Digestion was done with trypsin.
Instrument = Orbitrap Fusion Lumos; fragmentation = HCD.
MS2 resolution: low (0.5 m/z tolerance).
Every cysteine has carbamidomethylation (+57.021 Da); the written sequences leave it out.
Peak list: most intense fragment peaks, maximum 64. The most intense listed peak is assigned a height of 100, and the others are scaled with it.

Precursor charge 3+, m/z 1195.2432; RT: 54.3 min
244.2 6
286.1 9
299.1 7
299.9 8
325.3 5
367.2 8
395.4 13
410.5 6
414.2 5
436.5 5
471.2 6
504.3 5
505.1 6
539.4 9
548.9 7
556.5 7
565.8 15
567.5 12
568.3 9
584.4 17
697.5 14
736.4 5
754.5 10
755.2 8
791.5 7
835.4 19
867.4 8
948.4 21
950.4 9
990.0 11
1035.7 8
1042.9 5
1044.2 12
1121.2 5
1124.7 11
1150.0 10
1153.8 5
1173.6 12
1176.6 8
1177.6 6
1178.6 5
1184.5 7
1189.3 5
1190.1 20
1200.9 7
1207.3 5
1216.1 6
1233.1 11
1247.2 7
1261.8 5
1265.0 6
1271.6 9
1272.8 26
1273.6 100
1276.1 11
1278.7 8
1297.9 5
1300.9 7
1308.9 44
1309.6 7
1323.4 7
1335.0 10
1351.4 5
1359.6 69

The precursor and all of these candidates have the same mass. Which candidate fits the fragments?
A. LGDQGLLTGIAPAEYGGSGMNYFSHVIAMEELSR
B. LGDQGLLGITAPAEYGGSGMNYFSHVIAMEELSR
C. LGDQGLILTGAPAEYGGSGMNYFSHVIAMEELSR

B, sequence LGDQGLLGITAPAEYGGSGMNYFSHVIAMEELSR.

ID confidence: 99%
Fragment ions:
y2-H2O: 244.2
b3: 286.1
b4: 414.2
b5: 471.2
y4: 504.3
b6: 584.4
b7: 697.5
b8-H2O: 736.4
b8: 754.5
y13++: 791.5
y7: 835.4
b9: 867.4
y8: 948.4
y19++: 1042.9
y20++: 1124.7
y11: 1271.6
y23++: 1273.6
y24++: 1308.9
y25++: 1359.6